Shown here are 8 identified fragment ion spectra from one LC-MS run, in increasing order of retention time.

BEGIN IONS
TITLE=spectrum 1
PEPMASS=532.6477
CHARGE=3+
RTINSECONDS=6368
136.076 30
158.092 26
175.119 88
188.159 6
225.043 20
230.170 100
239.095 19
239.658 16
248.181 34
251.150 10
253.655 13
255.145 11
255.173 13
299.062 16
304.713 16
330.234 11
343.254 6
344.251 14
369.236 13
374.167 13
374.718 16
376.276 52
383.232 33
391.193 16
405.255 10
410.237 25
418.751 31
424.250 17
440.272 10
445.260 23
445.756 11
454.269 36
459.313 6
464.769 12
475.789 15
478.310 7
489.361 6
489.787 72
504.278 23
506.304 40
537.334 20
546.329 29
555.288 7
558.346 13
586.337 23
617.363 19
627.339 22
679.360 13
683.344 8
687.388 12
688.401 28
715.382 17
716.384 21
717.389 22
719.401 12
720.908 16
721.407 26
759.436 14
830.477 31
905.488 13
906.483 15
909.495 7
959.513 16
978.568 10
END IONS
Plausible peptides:
- [TMT6plex]-RHLEAAALLSER via the M+1 peak - 0.99
Matched peaks: 158.092 is y1-NH3+; 175.119 is y1+; 230.170 is cleaved tag; 251.150 is internal HL; 253.655 is b2-NH3++; 374.167 is y3-NH3+; 374.718 is b4-NH3++; 383.232 is b4++; 391.193 is y3+; 410.237 is b5-NH3++; 418.751 is b5++; 445.260 is b6-H2O++; 445.756 is b6-NH3++; 454.269 is b6++; 489.787 is b7++; 504.278 is y4+; 506.304 is b2-NH3+; 546.329 is b8++; 617.363 is y5+; 688.401 is y6+; 759.436 is y7+; 830.477 is y8+; 959.513 is y9+; 978.568 is b7+

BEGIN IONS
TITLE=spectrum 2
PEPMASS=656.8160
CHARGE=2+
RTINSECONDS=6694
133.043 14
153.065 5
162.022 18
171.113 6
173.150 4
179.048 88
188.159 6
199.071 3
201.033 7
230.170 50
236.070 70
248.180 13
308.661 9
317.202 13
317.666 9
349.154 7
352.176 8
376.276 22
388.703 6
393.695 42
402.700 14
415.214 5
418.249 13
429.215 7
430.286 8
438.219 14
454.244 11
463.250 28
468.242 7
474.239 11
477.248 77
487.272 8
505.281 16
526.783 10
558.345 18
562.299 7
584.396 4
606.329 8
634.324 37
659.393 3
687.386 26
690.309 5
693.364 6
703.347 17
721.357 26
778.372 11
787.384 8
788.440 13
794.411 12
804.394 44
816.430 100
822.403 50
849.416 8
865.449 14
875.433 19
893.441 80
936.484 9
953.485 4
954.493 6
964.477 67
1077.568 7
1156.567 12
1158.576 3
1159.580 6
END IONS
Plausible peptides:
- [TMT6plex]-STSESTAALGC[Carbamidomethyl] - 0.99
Matched peaks: 133.043 is imm. C(cam); 171.113 is internal LG; 179.048 is y1+; 230.170 is cleaved tag; 236.070 is y2+; 317.202 is b1+; 349.154 is y3+; 418.249 is b2+; 487.272 is b3-H2O+; 505.281 is b3+; 606.329 is a4+; 634.324 is b4+; 693.364 is a5+; 703.347 is b5-H2O+; 721.357 is b5+; 794.411 is a6+; 804.394 is b6-H2O+; 822.403 is b6+; 865.449 is a7+; 875.433 is b7-H2O+; 893.441 is b7+; 936.484 is a8+; 964.477 is b8+; 1077.568 is b9+

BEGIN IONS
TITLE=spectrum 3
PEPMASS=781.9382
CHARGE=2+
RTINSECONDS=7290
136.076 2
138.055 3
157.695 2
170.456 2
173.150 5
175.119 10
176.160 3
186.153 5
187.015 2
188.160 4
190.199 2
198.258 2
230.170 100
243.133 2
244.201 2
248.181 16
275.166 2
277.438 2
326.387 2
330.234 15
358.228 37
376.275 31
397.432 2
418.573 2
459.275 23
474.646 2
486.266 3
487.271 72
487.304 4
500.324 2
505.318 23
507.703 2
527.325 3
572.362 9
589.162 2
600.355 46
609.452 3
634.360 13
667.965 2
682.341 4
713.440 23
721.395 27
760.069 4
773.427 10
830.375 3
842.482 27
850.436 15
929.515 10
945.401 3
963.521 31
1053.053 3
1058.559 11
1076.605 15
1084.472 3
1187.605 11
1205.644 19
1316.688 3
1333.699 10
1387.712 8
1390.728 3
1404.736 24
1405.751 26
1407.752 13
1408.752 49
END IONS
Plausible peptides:
- [TMT6plex]-QEILESEEK[TMT6plex] - 0.99
Matched peaks: 230.170 is cleaved tag; 243.133 is internal EI; 330.234 is a1+; 358.228 is b1+; 376.275 is y1+; 459.275 is a2+; 487.271 is b2+; 487.304 is y2-H2O+; 505.318 is y2+; 572.362 is a3+; 600.355 is b3+; 634.360 is y3+; 713.440 is b4+; 721.395 is y4+; 773.427 is precursor-NH3++; 842.482 is b5+; 850.436 is y5+; 929.515 is b6+; 963.521 is y6+; 1058.559 is b7+; 1076.605 is y7+; 1187.605 is b8+; 1205.644 is y8+

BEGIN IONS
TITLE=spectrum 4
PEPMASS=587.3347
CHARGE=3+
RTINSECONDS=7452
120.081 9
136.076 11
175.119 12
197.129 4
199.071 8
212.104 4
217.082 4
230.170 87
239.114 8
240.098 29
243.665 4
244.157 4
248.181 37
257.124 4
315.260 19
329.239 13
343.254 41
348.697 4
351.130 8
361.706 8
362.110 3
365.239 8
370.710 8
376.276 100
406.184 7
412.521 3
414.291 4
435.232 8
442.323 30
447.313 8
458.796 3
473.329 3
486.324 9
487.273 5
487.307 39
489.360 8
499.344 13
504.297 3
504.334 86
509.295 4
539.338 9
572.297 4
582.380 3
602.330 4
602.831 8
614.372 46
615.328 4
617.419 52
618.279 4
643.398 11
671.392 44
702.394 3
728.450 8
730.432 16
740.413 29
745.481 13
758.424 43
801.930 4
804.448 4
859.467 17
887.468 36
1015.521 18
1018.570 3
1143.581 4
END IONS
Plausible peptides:
- [TMT6plex]-IVGN[Deamidated]GSEQQLQK[TMT6plex] - 0.99
Matched peaks: 199.071 is internal SE-H2O; 217.082 is internal SE; 230.170 is cleaved tag; 244.157 is y2-NH3++; 257.124 is internal QQ; 315.260 is a1+; 343.254 is b1+; 376.276 is y1+; 442.323 is b2+; 486.324 is y2-H2O+; 487.307 is y2-NH3+; 499.344 is b3+; 504.334 is y2+; 614.372 is b4+; 617.419 is y3+; 643.398 is a5+; 671.392 is b5+; 728.450 is y4-NH3+; 730.432 is a6+; 740.413 is b6-H2O+; 745.481 is y4+; 758.424 is b6+; 859.467 is a7+; 887.468 is b7+; 1015.521 is b8+; 1143.581 is b9+

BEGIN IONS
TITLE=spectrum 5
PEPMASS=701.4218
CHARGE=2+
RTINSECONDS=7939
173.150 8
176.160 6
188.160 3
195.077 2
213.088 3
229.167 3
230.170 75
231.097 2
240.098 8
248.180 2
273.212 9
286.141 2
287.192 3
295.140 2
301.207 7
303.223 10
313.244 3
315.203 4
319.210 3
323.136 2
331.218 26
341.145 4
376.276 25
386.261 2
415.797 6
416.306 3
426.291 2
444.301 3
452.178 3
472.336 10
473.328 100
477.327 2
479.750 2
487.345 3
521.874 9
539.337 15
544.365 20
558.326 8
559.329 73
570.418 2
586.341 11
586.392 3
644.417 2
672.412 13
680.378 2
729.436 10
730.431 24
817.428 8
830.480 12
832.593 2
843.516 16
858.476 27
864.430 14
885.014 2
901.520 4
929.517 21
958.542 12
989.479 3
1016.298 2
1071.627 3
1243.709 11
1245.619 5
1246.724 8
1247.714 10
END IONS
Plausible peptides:
- [TMT6plex]-TIDIGEAPK[TMT6plex] - 0.99
Matched peaks: 230.170 is cleaved tag; 286.141 is internal DIG; 303.223 is a1+; 331.218 is b1+; 376.276 is y1+; 416.306 is a2+; 426.291 is b2-H2O+; 444.301 is b2+; 473.328 is y2+; 544.365 is y3+; 559.329 is b3+; 644.417 is a4+; 672.412 is b4+; 729.436 is b5+; 730.431 is y5+; 830.480 is a6+; 843.516 is y6+; 858.476 is b6+; 901.520 is a7+; 929.517 is b7+; 958.542 is y7+; 1071.627 is y8+

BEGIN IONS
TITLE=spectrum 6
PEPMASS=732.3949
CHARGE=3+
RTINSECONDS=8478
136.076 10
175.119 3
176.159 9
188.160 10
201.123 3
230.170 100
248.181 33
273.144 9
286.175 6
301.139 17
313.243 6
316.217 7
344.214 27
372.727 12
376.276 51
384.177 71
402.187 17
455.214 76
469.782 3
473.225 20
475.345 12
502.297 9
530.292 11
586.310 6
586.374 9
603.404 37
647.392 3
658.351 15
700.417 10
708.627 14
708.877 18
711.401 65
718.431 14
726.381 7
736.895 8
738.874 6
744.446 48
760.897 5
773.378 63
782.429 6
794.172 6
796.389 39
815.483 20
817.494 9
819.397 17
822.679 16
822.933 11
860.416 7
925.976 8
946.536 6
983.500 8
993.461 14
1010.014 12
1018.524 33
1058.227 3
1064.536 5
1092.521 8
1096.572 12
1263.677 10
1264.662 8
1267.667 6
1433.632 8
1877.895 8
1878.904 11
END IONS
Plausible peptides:
- [TMT6plex]-NWQDYGVREVDQVK[TMT6plex] via the M+1 peak - 0.99
Matched peaks: 136.076 is imm. Y; 230.170 is cleaved tag; 316.217 is a1+; 344.214 is b1+; 376.276 is y1+; 475.345 is y2+; 502.297 is a2+; 530.292 is b2+; 586.374 is y3-NH3+; 603.404 is y3+; 658.351 is b3+; 700.417 is y4-H2O+; 711.401 is y10++; 718.431 is y4+; 726.381 is precursor-NH3+++; 738.874 is b10++; 773.378 is b4+; 796.389 is b11++; 817.494 is y5+; 860.416 is b12++; 925.976 is y13++; 946.536 is y6+; 993.461 is b6+; 1064.536 is a7+; 1092.521 is b7+

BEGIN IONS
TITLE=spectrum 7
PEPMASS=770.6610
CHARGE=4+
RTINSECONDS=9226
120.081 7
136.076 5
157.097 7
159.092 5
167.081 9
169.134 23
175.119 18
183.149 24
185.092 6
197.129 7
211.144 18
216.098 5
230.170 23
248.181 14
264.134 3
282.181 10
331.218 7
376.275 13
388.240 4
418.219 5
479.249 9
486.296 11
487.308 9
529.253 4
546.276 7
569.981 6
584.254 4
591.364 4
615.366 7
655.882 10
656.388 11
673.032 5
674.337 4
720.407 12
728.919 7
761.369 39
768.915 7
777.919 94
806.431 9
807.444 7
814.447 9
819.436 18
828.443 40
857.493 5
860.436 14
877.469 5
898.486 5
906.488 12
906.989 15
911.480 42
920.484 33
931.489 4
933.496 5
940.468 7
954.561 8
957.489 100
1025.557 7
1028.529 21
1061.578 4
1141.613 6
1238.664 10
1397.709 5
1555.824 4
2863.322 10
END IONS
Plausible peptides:
- [TMT6plex]-TGVQSLRPLEEDTPSPLAPVSQQGWR via the M+2 peak - 0.99
Matched peaks: 157.097 is internal GV; 159.092 is imm. W; 167.081 is internal PS-H2O; 169.134 is internal PV-CO; 175.119 is y1+; 183.149 is internal PL-CO; 185.092 is internal PS; 197.129 is internal PV; 211.144 is internal PL; 216.098 is internal QS; 230.170 is cleaved tag; 282.181 is internal PLA; 331.218 is b1+; 388.240 is b2+; 418.219 is y3+; 479.249 is y8++; 486.296 is b7++; 487.308 is b3+; 529.253 is y4-NH3+; 546.276 is y4+; 584.254 is internal PLEED; 591.364 is b9++; 615.366 is b4+; 655.882 is b10++; 656.388 is b10++ 13C; 674.337 is y5+; 720.407 is b11++; 761.369 is y6+; 768.915 is b12-H2O++; 777.919 is b12++; 819.436 is b13-H2O++; 828.443 is b13++; 860.436 is y7+; 911.480 is b15-H2O++; 920.484 is b15++; 940.468 is y8-NH3+; 954.561 is b7-NH3+; 957.489 is y8+; 1025.557 is b17++; 1028.529 is y9+; 1141.613 is y10+; 1238.664 is y11+

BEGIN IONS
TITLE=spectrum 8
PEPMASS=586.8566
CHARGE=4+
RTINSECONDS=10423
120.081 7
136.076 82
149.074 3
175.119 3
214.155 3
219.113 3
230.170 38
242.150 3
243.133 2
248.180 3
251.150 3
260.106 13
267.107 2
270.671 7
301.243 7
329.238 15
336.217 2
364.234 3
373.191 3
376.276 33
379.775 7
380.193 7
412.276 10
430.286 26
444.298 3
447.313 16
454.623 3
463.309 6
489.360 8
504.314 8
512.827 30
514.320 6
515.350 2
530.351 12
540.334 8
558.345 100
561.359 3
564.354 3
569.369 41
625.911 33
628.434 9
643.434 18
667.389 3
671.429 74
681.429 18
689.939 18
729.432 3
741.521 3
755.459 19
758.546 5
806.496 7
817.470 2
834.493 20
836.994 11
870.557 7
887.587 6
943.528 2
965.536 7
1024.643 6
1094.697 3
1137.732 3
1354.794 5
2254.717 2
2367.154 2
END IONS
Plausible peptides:
- [TMT6plex]-VTQLYMQLLHEIIRK[TMT6plex] via the M+1 peak - 0.99
Matched peaks: 136.076 is imm. Y; 214.155 is internal QL-CO; 230.170 is cleaved tag; 242.150 is internal QL; 243.133 is internal EI; 251.150 is internal LH; 260.106 is internal MQ; 267.107 is internal HE; 301.243 is a1+; 329.238 is b1+; 364.234 is internal LLH; 373.191 is internal MQL; 376.276 is y1+; 379.775 is y4++; 380.193 is internal LHE; 412.276 is b2-H2O+; 430.286 is b2+; 444.298 is y5++; 504.314 is y6-NH3++; 512.827 is y6++; 515.350 is y2-NH3+; 530.351 is a3+; 540.334 is b3-H2O+; 558.345 is b3+; 569.369 is y7++; 625.911 is y8++; 628.434 is y3-NH3+; 643.434 is a4+; 671.429 is b4+; 681.429 is y9-NH3++; 689.939 is y9++; 741.521 is y4-NH3+; 755.459 is y10++; 758.546 is y4+; 806.496 is a5+; 817.470 is b5-NH3+; 834.493 is b5+; 836.994 is y11++; 870.557 is y5-NH3+; 887.587 is y5+; 965.536 is b6+; 1024.643 is y6+; 1137.732 is y7+

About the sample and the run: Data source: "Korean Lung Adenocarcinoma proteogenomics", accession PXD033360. The sample was sourced from Homo sapiens. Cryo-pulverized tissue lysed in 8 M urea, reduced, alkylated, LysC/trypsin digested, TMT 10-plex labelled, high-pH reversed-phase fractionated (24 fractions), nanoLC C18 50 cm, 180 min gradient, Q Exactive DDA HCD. The sample: material: lung tissue; clinical group: never-smoker lung adenocarcinoma without EGFR or ALK alteration; extract: tryptic peptides, high-pH reversed-phase fraction, global proteome; fraction: 15. Proteolysis was carried out with trypsin. Data were collected with HCD fragmentation on Q Exactive.